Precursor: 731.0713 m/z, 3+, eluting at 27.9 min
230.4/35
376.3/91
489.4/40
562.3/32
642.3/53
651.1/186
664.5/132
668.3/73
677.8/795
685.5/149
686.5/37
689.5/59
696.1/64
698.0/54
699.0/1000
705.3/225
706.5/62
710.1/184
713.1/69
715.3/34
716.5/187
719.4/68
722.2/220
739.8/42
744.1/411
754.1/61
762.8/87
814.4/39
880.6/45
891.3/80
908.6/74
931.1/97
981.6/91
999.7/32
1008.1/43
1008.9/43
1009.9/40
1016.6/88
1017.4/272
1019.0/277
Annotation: y(1) 376.3 | y(2) 489.4 | y(4) 685.5 | y(5) 814.4 | y(9)^2+ 651.1 | y(10)^2+ 715.3 | y(11)^2+ 744.1 | y(14)^2+ 880.6 | y(15)^2+ 931.1 | b(5) 705.3 | b(7) 891.3 | b(11)^2+ 689.5 | b(12)^2+ 754.1 | b(15)^2+ 908.6 | a(4) 562.3 | y(4) M+1 686.5
Shortlist:
  (+229.16)-TTASDGEQTTREPVLK(+229.16) | very strong
Bond coverage: 9 of 15
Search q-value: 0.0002

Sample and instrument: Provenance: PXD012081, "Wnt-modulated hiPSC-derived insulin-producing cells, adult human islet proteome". Origin (species): Homo sapiens. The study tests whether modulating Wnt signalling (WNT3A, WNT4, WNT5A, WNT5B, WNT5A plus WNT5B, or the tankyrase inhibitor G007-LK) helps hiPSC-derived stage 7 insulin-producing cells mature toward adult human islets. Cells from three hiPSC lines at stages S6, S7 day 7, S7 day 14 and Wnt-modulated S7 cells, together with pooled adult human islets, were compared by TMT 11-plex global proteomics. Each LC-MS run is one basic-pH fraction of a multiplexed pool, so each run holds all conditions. Experimental condition: run type: fraction series; material: hiPSC-derived pancreatic endocrine cells and adult pancreatic islets (mixed in TMT pool); extract: basic pH reversed-phase peptide fraction. The proteins were cleaved with trypsin. MS/MS on Orbitrap Fusion, fragmentation by CID. Fragment m/z values are accurate only to about 0.5.